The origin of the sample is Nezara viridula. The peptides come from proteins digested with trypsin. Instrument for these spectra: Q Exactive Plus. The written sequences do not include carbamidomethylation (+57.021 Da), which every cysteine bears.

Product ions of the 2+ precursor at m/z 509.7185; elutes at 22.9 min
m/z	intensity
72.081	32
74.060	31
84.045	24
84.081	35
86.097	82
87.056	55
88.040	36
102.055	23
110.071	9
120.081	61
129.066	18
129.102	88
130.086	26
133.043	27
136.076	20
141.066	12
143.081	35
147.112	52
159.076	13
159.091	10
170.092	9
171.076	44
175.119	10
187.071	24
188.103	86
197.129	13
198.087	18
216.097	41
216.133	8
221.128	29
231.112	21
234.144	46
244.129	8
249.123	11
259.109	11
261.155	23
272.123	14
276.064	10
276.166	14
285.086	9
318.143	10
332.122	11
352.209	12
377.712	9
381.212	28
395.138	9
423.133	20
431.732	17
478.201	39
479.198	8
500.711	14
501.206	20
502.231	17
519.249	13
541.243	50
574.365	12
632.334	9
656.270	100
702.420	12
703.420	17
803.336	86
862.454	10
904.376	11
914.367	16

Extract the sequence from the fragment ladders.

The precursor has m/z 509.7185 and charge 2+, which gives a neutral mass of 1017.422 Da.

y ladder (C-terminus first), start = water + proton (19.018):
y1 147.112: +128.094 = K
y2 234.144: +87.032 = S
y3 381.212: +147.068 = F
y4 541.243: +160.031 = C(+57.02)
y5 656.270: +115.027 = D
y6 803.336: +147.066 = F
Step from the final y ion to the whole peptide (MH+): 215.09 = a gap (could be N + T, or Q + S, in either order)

Partial sequence: (215.09 Da)FDCFSK.

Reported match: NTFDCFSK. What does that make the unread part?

215.09: NT, 215.091 by calculation
Calculated mass 1017.423 Da; observed 1017.422 Da.

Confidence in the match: 0.99
What each peak is:
* 74.060 = imm. T
* 84.081 = imm. K-NH3
* 87.056 = a1
* 88.040 = imm. D
* 120.081 = imm. F
* 129.102 = y1-H2O
* 130.086 = y1-NH3
* 133.043 = imm. C(cam)
* 147.112 = y1
* 188.103 = a2
* 198.087 = b2-H2O
* 216.097 = b2
* 216.133 = y2-H2O
* 221.128 = internal TF-CO
* 231.112 = internal TF-H2O
* 234.144 = y2
* 249.123 = internal TF
* 276.064 = internal DC
* 381.212 = y3
* 395.138 = internal CFS
* 423.133 = internal FDC
* 500.711 = prec-H2O^2
* 501.206 = prec-NH3^2
* 541.243 = y4
* 656.270 = y5
* 803.336 = y6